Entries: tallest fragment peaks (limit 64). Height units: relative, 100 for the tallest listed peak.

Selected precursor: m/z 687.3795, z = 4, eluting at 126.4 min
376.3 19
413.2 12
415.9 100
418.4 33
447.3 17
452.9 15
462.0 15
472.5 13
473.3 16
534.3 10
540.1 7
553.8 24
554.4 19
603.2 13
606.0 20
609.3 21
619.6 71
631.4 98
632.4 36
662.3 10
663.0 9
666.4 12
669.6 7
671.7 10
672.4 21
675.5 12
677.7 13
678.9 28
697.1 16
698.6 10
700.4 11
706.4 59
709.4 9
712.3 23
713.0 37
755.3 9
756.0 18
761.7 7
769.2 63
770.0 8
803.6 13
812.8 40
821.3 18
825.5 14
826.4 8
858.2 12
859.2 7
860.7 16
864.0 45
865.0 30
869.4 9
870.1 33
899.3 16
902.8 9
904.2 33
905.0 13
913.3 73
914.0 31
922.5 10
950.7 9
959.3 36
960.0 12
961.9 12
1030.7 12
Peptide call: (tmt)-K(tmt)QDLYMWLSNSPHGPSAK(tmt)
Probability: 0.99
Chemical formula: C116[13C]12H199N28[15N]3O33S | Theoretical neutral mass: 2745.4881 Da | Precursor mass error: +0.3 ppm | Bond coverage: 14 of 17 | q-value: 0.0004 | Source protein: Ribosome biogenesis protein BRX1 homolog (BRIX1, Q8TDN6) | Organism: Homo sapiens | Neutral mass: 2745.489 Da | Residues the ladder does not order: K1-D3, H13-G14
Ion assignments:
y1	376.3
b3++	415.9
y2	447.3
y7++	462.0
b4++	472.5
y3	534.3
y10++	606.0
b6++	619.6
y4	631.4
y4 13C	632.4
y11++	662.3
b14+++	706.4
b8++	769.2
b9++	812.8
y13++	821.3
y6	825.5
y6 13C	826.4
b10++	869.4
y14++	902.8
b11++	913.3
y7	922.5
y15++	959.3
b12++	961.9

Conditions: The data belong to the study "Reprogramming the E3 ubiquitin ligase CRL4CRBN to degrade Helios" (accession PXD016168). The biological source of the sample is Homo sapiens. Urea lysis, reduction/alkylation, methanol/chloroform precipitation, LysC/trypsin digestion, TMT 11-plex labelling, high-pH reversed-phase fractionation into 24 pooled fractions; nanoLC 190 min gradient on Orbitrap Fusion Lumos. Sample conditions: run type: fraction series; strain: Jurkat; material: cells; health: T-cell acute lymphoblastic leukemia cell line; time: 4 hours; tmt channels: vehicle (DMSO) x3, ALV1 1 µM, ALV2 1 µM; fraction: 2. Proteins were digested with trypsin. Spectra from Orbitrap Fusion Lumos, fragmentation method CID. Fragment masses are of low resolution, good to about 0.5 m/z.